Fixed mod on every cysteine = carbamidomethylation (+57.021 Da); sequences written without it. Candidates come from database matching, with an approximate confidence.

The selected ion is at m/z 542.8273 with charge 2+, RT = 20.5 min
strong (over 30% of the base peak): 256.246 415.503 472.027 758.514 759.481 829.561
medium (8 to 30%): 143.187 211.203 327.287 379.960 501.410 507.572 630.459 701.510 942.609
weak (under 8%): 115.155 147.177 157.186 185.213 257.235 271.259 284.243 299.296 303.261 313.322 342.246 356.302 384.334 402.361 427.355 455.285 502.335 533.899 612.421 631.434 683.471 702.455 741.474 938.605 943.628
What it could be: {"AALAGAEVVRK": "60%"}
Peak identities: no assignments

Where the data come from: The sample: run type: standard. Tandem mass spectra were obtained by HCD. These are synthetic peptides, not a digest.